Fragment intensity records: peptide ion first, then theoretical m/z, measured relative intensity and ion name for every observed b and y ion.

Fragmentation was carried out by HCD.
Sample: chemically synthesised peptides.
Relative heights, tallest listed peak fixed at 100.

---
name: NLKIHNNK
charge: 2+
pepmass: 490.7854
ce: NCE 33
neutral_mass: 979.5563
Mz: [147.113, 228.134, 261.156, 360.711, 375.199, 377.222, 433.764, 469.313, 512.258, 606.372, 625.342, 720.415, 753.437, 866.521]
ab: [66, 27, 25, 7, 48, 45, 31, 20, 78, 16, 98, 13, 100, 8]
ion: ["y1", "b2", "y2", "b6^2", "y3", "y6^2", "y7^2", "b4", "y4", "b5", "y5", "b6", "y6", "y7"]

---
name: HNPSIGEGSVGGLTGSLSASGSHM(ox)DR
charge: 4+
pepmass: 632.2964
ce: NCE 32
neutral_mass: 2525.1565
Mz: [175.119, 252.109, 290.146, 303.653, 368.175, 396.685, 403.167, 436.194, 440.201, 482.201, 518.246, 538.743, 549.278, 574.240, 582.259, 603.299, 606.299, 610.770, 653.823, 661.294, 717.836, 735.342, 746.346, 774.857, 792.363, 805.326, 824.391, 825.908, 876.363, 879.396, 896.418, 963.395, 978.464, 1076.479, 1092.507, 1163.511, 1220.532, 1321.580]
ab: [23, 38, 3, 8, 15, 12, 7, 15, 17, 14, 6, 31, 36, 12, 20, 5, 28, 49, 4, 54, 16, 23, 29, 100, 39, 34, 16, 6, 22, 44, 5, 49, 7, 14, 15, 6, 10, 4]
ion: ["y1", "b2", "y2", "b6^2", "b7^2", "b8^2", "y7^2", "b4", "b9^2", "y9^2", "b11^2", "y10^2", "b5", "y4", "y11^2", "b13^2", "b6", "y12^2", "b14^2", "y13^2", "y14^2", "b7", "y15^2", "y16^2", "b8", "y7", "y17^2", "b18^2", "y8", "b9", "y19^2", "y9", "b10", "y10", "b12", "y11", "y12", "y13"]

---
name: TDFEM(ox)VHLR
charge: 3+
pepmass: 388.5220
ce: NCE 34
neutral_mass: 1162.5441
Mz: [175.119, 213.135, 217.082, 262.669, 288.203, 336.187, 400.708, 425.262, 474.242, 524.330, 671.366, 800.408]
ab: [62, 25, 20, 7, 60, 9, 7, 100, 3, 72, 26, 20]
ion: ["y1", "y3^2", "b2", "y4^2", "y2", "y5^2", "y6^2", "y3", "y7^2", "y4", "y5", "y6"]

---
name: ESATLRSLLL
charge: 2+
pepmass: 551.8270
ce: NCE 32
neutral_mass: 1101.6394
Mz: [132.102, 217.082, 245.186, 601.403, 658.352, 714.487, 745.384, 815.535, 858.468, 886.572, 971.552, 973.604]
ab: [100, 7, 62, 26, 11, 46, 8, 54, 89, 60, 46, 11]
ion: ["y1", "b2", "y2", "y5", "b6", "y6", "b7", "y7", "b8", "y8", "b9", "y9"]

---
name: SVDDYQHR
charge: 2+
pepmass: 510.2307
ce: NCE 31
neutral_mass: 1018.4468
Mz: [175.119, 187.108, 302.135, 312.178, 359.667, 417.180, 440.236, 466.715, 603.300, 718.327, 833.354]
ab: [11, 21, 3, 11, 6, 16, 9, 5, 27, 21, 100]
ion: ["y1", "b2", "b3", "y2", "y5^2", "y6^2", "y3", "y7^2", "y4", "y5", "y6"]

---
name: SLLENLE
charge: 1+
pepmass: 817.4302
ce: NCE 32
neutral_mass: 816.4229
Mz: [148.060, 201.123, 261.145, 314.207, 375.187, 443.250, 504.230, 557.293, 617.314, 670.377]
ab: [6, 100, 27, 71, 15, 36, 9, 25, 4, 37]
ion: ["y1", "b2", "y2", "b3", "y3", "b4", "y4", "b5", "y5", "b6"]

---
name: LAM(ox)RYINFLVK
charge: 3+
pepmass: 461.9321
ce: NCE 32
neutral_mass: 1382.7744
Mz: [147.113, 185.128, 246.181, 326.168, 359.265, 439.731, 488.265, 506.334, 513.266, 526.816, 600.334, 620.377, 635.852, 651.328, 733.461, 764.412, 878.455, 896.524, 1025.524, 1138.608]
ab: [69, 22, 57, 4, 16, 7, 4, 13, 7, 7, 37, 24, 100, 21, 4, 6, 12, 3, 35, 3]
ion: ["y1", "b2", "y2", "b5^2", "y3", "b7^2", "b4", "y4", "b8^2", "y8^2", "y9^2", "y5", "y10^2", "b5", "y6", "b6", "b7", "y7", "b8", "b9"]

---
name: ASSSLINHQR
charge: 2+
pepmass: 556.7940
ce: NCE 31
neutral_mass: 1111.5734
Mz: [159.076, 175.119, 246.108, 303.178, 333.140, 334.185, 390.727, 434.243, 440.236, 446.225, 477.759, 521.275, 554.279, 559.309, 667.363, 780.448, 810.410, 867.480, 938.469, 954.512, 1041.544]
ab: [21, 25, 1, 25, 5, 8, 13, 33, 26, 10, 55, 56, 100, 2, 98, 41, 6, 43, 5, 38, 4]
ion: ["b2", "y1", "b3", "y2", "b4", "y5^2", "y6^2", "y7^2", "y3", "b5", "y8^2", "y9^2", "y4", "b6", "y5", "y6", "b8", "y7", "b9", "y8", "y9"]